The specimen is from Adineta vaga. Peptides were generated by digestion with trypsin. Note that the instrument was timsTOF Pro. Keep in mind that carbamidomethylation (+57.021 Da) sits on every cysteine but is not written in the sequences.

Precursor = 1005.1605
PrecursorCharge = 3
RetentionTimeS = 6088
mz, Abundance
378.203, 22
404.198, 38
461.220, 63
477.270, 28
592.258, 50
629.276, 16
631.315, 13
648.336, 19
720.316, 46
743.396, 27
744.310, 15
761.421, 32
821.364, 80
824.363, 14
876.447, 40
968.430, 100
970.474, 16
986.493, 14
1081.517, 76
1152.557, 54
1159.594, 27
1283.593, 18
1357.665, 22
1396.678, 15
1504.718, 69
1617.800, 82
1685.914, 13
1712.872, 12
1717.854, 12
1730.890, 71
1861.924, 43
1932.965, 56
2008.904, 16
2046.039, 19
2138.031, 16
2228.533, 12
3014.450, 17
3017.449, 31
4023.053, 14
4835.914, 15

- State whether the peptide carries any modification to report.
  No, none.

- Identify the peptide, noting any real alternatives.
  TLYVGNLDPSVSEELLMALFTQMGPCK
Match probability: 99%

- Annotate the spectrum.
  378.203 [b3], 404.198 [y3], 461.220 [y4], 477.270 [b4], 592.258 [y5], 629.276 [internal PSVSEE], 631.315 [b6-NH3], 648.336 [b6], 720.316 [y6], 761.421 [b7], 821.364 [y7], 876.447 [b8], 968.430 [y8], 1081.517 [y9], 1152.557 [y10], 1159.594 [b11], 1283.593 [y11], 1357.665 [b13-H2O], 1396.678 [y12], 1504.718 [b14], 1617.800 [b15], 1712.872 [b16-H2O], 1730.890 [b16], 1861.924 [b17], 1932.965 [b18], 2046.039 [b19], 2138.031 [y19]

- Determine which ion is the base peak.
  Peak at m/z 968.430, assigned y8: the last 8 residues (FTQMGPCK), charge 1+.

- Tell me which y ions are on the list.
  y3, y4, y5, y6, y7, y8, y9, y10, y11, y12 and y19.

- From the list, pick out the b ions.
  b3, b4, b6, b7, b8, b11, b14, b15, b16, b17, b18 and b19.